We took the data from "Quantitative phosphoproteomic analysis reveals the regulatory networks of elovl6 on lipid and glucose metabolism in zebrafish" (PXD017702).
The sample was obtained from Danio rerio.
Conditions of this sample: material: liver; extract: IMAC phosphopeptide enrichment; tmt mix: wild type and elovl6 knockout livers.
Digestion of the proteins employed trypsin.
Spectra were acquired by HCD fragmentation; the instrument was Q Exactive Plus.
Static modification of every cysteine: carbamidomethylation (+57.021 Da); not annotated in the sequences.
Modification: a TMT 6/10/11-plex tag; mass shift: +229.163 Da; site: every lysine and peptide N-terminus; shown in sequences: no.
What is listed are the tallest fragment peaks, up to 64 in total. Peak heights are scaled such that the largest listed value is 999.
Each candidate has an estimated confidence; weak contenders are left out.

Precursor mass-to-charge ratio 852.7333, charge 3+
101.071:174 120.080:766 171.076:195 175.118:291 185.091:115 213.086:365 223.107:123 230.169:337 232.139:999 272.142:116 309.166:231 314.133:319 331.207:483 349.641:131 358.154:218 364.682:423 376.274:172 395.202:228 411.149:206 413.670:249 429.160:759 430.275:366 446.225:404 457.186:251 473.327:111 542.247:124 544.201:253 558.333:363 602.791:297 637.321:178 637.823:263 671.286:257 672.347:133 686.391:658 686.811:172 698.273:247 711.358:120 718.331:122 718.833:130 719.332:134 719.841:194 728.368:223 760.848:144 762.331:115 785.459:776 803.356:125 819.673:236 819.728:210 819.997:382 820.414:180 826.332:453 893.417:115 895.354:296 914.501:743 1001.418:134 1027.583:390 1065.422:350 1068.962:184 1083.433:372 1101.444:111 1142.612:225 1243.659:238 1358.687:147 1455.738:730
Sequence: M[Oxidation]S[Phospho]PGQSSTPDTDLEVQQVVGR (99%)
Elemental formula: C99[13C]4H172N28[15N]O42PS
Calculated monoisotopic mass: 2555.1778 Da
Explained intensity: 61%
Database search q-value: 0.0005
Source protein: Ataxin-1-like (atxn1l, E7FB74)
Protein's organism: Danio rerio
Peak annotations: Imm-Q at 101.07, y1 at 175.12, int PD-CO at 185.09, int PD at 213.09, intact tag at 230.17, y2 at 232.14, int TPD at 314.13, y3 at 331.21, int PDTD at 429.16, y4 at 430.28, b2-H3PO4 at 446.23, int PDTDL at 542.25, b2 at 544.20, y5 at 558.33, int PDTDLE at 671.29, y6 at 686.39, b4 at 698.27, y13++ at 728.37, b5-CH4SO at 762.33, y7 at 785.46, b5 at 826.33, b6-H2O at 895.35, y8 at 914.50, y9 at 1027.58, b8-H2O at 1083.43, b8 at 1101.44, y10 at 1142.61, y11 at 1243.66, y12 at 1358.69, y13 at 1455.74